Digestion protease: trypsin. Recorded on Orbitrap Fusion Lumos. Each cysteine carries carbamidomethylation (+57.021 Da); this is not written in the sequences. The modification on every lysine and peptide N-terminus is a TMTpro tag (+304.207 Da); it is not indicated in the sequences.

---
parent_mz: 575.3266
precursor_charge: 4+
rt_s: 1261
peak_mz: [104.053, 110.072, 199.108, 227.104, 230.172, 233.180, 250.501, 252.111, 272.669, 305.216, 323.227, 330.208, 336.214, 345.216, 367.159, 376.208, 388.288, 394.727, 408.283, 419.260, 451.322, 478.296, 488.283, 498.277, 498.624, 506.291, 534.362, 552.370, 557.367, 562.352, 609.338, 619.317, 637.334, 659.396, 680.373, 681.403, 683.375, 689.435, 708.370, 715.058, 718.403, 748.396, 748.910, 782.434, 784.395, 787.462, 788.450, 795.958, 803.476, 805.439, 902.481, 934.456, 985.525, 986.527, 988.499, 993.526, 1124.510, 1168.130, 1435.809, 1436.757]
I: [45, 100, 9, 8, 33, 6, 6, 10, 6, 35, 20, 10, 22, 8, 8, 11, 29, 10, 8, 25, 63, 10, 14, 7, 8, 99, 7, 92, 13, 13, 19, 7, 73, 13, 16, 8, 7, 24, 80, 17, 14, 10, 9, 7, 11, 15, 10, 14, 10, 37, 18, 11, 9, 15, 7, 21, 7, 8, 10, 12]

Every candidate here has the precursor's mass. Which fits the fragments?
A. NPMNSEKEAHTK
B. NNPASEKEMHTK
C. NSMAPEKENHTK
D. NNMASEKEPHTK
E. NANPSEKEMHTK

Best fit: C

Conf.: 99%
Matched peaks: {"104.053": "Imm-M", "110.072": "Imm-H", "199.108": "internal PE-CO", "227.104": "internal PE", "252.111": "internal NH", "305.216": "tag ion", "336.214": "y3-H2O^2+", "345.216": "y3^2+", "419.260": "b1", "451.322": "y1", "478.296": "a2", "488.283": "b2-H2O", "498.624": "y7^3+", "506.291": "b2", "534.362": "y2-H2O", "552.370": "y2", "562.352": "internal EK", "609.338": "a3", "619.317": "b3-H2O", "637.334": "b3", "680.373": "a4", "689.435": "y3", "708.370": "b4", "748.396": "b8^2+", "788.450": "internal PEKE", "795.958": "y8^2+", "803.476": "y4", "805.439": "b9^2+", "934.456": "b6"}